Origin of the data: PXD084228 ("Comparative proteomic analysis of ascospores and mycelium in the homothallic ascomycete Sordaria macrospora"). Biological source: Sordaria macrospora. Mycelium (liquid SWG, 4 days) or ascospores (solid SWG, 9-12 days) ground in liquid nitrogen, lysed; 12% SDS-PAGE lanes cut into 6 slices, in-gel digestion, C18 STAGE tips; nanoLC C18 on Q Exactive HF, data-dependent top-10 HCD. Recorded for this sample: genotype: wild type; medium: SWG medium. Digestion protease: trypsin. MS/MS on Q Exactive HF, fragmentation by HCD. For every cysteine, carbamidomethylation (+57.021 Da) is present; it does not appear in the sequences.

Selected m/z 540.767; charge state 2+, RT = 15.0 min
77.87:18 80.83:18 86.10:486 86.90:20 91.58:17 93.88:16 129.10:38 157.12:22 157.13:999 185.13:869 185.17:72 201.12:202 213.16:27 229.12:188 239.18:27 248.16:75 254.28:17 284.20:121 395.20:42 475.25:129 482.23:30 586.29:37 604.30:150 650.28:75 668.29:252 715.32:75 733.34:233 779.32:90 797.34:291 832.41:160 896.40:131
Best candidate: ALVEEGSM(+15.99)TK, 99%
Elemental formula: C44H77N11O18S; Theoretical neutral mass: 1079.5169 Da; Cleavages seen: 6 of 9; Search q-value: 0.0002; Organism: Sordaria macrospora
Ions assigned: {"86.10": "imm(L/I)", "129.10": "y1-H2O", "157.13": "a2", "185.13": "b2", "185.17": "int(LV-CO)", "201.12": "int(VE-CO)", "213.16": "int(LV)", "229.12": "int(VE)", "248.16": "y2", "284.20": "b3", "395.20": "y3", "475.25": "y5-CH4SO", "482.23": "y4", "604.30": "y6-CH4SO", "650.28": "y6-H2O", "668.29": "y6", "733.34": "y7-CH4SO", "779.32": "y7-H2O", "797.34": "y7", "832.41": "y8-CH4SO", "896.40": "y8"}